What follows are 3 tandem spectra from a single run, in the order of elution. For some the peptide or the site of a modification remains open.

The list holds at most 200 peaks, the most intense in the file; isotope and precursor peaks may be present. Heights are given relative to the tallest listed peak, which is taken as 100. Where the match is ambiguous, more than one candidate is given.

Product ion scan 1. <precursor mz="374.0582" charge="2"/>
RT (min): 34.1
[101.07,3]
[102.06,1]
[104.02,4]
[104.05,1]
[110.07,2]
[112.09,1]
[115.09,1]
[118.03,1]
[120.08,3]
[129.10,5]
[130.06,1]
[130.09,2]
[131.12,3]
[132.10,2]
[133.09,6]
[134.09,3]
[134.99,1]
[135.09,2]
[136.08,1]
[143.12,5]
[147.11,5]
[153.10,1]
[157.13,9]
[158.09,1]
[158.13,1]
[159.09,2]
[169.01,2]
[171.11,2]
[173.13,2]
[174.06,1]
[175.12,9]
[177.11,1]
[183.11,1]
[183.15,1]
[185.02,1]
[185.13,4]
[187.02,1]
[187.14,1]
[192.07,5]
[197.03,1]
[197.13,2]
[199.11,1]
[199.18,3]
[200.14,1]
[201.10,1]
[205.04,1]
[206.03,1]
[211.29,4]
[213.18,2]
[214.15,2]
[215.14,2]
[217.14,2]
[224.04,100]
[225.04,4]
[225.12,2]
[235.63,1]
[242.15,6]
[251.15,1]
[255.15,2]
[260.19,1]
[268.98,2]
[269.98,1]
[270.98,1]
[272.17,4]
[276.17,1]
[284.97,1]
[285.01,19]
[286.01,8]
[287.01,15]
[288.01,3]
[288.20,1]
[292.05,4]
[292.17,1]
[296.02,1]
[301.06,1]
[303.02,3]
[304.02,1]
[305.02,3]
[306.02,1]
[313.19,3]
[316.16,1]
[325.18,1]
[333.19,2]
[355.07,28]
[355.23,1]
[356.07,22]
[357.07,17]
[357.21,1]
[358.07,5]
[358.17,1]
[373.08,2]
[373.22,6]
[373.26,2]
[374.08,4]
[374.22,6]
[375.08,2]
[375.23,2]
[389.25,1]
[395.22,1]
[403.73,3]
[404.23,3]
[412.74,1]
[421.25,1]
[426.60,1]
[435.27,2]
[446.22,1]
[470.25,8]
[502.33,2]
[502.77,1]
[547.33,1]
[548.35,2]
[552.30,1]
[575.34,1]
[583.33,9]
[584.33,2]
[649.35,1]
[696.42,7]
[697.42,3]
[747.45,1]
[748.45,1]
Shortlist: none found

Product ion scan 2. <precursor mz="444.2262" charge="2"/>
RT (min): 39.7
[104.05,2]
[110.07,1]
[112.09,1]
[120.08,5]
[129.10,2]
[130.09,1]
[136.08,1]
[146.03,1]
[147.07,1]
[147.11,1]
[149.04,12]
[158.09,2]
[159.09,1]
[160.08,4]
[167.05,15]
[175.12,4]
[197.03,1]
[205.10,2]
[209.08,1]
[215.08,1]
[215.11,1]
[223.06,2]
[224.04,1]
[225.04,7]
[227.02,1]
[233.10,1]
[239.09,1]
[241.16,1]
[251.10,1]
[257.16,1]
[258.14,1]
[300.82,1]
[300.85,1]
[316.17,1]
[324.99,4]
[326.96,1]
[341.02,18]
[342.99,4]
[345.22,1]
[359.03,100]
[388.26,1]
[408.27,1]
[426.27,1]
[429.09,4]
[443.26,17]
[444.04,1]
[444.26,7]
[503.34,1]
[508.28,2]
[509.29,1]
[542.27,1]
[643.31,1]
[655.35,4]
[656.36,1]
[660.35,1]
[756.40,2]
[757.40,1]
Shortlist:
1. MTFYGRL (good, 85%)
Mods: none
Order not fixed by the main ion series: G5-L7
Annotation: 104.05 -> immonium M; 112.09 -> immonium R-NH3; 120.08 -> immonium F; 136.08 -> immonium Y; 205.10 -> a2; 215.08 -> b2-H2O; 233.10 -> b2; 345.22 -> y3; 508.28 -> y4; 509.29 -> y4 M+1; 655.35 -> y5; 656.36 -> y5 M+1; 756.40 -> y6; 757.40 -> y6 M+1

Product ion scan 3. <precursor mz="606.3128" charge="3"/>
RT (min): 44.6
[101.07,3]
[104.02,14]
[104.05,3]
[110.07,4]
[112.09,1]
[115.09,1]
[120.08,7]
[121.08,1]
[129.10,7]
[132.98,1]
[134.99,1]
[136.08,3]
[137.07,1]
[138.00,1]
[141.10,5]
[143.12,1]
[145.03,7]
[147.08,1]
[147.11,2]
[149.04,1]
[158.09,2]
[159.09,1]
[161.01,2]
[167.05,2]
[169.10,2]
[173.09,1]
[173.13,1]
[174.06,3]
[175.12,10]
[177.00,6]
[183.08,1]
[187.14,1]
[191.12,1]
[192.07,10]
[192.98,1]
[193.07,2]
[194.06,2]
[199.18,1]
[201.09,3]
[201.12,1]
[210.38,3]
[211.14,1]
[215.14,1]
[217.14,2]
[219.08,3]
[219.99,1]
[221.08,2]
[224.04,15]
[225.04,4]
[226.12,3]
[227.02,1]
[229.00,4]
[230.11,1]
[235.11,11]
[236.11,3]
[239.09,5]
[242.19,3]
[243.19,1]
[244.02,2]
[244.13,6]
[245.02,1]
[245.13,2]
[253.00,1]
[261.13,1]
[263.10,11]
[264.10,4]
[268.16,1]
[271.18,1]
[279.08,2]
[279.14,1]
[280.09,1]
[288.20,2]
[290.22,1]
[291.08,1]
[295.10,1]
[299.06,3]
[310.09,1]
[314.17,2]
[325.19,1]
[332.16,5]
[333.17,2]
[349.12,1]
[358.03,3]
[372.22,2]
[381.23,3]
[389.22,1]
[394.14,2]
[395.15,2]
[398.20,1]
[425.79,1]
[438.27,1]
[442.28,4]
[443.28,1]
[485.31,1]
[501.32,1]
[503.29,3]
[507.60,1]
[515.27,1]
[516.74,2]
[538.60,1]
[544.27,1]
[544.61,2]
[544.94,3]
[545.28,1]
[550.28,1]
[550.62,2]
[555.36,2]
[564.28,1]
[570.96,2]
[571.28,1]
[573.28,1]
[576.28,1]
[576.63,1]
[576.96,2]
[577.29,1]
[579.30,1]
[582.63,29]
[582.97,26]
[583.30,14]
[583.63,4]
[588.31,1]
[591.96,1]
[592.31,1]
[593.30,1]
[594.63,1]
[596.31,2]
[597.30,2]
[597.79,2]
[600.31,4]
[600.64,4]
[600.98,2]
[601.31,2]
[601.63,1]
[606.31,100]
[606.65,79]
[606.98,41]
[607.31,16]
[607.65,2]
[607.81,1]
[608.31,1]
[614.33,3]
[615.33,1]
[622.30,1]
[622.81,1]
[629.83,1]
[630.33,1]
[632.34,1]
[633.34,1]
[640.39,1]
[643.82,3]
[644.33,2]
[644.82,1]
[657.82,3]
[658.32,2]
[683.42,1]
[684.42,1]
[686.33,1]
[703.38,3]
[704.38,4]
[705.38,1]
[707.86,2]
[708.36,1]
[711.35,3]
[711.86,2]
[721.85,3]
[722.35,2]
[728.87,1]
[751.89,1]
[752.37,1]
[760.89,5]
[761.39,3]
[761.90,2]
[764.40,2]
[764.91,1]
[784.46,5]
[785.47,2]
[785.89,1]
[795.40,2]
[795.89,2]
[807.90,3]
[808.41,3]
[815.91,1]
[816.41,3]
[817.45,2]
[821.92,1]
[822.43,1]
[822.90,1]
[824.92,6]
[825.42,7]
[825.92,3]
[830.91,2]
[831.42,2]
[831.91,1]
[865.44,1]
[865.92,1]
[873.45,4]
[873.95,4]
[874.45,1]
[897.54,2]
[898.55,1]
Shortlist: no peptide assigned

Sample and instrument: Enzyme: trypsin. The measurements were made on Q Exactive HF.